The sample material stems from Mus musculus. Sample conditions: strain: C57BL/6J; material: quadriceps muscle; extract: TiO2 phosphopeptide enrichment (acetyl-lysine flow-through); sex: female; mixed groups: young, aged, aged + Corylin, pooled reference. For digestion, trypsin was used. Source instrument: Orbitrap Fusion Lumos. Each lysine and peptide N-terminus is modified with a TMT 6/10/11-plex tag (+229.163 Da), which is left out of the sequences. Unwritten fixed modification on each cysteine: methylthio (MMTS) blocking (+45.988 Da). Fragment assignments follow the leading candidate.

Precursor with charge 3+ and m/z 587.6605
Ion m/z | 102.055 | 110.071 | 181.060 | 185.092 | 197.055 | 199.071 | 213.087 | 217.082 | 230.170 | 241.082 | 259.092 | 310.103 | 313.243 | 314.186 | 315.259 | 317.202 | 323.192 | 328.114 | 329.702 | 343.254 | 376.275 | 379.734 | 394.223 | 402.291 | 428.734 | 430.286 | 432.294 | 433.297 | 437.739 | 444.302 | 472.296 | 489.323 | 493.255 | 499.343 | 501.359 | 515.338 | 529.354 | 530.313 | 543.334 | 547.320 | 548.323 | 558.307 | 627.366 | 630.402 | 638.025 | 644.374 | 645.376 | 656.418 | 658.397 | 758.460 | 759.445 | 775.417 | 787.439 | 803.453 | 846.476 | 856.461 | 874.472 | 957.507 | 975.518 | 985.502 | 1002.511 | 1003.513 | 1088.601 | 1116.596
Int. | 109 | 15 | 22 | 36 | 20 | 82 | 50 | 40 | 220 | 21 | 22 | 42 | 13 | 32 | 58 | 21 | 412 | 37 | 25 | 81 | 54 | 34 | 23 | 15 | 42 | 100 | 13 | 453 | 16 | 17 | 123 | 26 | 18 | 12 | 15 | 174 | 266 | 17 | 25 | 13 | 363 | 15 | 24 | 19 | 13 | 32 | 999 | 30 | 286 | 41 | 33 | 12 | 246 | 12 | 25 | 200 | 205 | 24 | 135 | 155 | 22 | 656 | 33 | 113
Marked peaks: 376.275 y1 +K | 433.297 y2 +G | 548.323 y3 +D | 645.376 y4 +P | 323.192 y4(2+) | 758.460 y5 +L | 379.734 y5(2+) | 317.202 b1 +S | 430.286 b2 +L | 529.354 b3 +V | 658.397 b4 +E | 787.439 b5 +E | 874.472 b6 +S | 1003.513 b7 +Q[+0.9840] | 1116.596 b8 +L | 530.313 y3-H2O | 627.366 y4-H2O | 314.186 y4-H2O(2+) | 957.507 y7-NH3 | 856.461 b6-H2O | 985.502 b7-H2O | 402.291 a2 | 501.359 a3 | 630.402 a4 | 759.445 a5 | 846.476 a6 | 975.518 a7 | 1088.601 a8 | 185.092 internal PD-CO | 199.071 internal ES-H2O | 213.087 internal PD | 217.082 internal ES | 241.082 internal EE-H2O | 259.092 internal EE | 102.055 imm E | 230.170 cleaved tag
Sequence: SLVEESQ[+0.9840]LPDGK
Confidence: firm
Elemental formula: C71[13C]8H131N15[15N]2O27
Precursor error: -0.7 ppm
Matched intensity: 85%
Bonds covered: 11 of 11
Protein match: Titin (Ttn, A2ASS6)
Location: 1805-1816
Observed mass: 1759.960 Da